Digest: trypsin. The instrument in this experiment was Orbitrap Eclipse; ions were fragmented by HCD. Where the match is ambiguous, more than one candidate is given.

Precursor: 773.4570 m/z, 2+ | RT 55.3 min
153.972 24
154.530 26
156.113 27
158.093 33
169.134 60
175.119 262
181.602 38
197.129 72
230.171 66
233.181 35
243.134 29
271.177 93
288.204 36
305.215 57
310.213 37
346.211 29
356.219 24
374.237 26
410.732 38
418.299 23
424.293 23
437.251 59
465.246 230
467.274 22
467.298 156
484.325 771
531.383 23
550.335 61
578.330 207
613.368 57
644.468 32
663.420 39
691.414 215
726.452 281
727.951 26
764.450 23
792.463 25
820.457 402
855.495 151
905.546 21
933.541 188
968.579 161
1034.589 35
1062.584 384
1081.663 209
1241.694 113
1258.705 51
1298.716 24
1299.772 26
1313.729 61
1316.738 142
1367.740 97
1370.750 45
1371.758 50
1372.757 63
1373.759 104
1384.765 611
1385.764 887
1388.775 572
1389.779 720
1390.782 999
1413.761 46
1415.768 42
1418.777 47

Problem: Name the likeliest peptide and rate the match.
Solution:
#1 (tmtpro)-C(cam)LIELEPVLR (confidence 0.99)

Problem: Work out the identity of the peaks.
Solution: 158.09 (y1-NH3); 169.13 (internal PV-CO); 175.12 (y1); 197.13 (internal PV); 243.13 (internal IE); 271.18 (y2-NH3); 288.20 (y2); 305.22 (cleaved tag); 310.21 (internal PVL); 356.22 (internal LIE); 437.25 (a1); 465.25 (b1); 467.30 (y4-NH3); 484.33 (y4); 550.34 (a2); 578.33 (b2); 613.37 (y5); 663.42 (a3); 691.41 (b3); 726.45 (y6); 764.45 (prec-H2O²⁺); 792.46 (a4); 820.46 (b4); 855.50 (y7); 905.55 (a5); 933.54 (b5); 968.58 (y8); 1034.59 (a6); 1062.58 (b6); 1081.66 (y9); 1258.71 (b8)

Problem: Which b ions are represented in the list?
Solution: b1, b2, b3, b4, b5, b6 and b8.

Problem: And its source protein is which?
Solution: Receptor-interacting serine/threonine-protein kinase 2 (Ripk2, P58801), residues 286 to 295.

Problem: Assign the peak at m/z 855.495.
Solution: Ion y7 is the peak at m/z 855.495: the last 7 residues (ELEPVLR), charge 1+.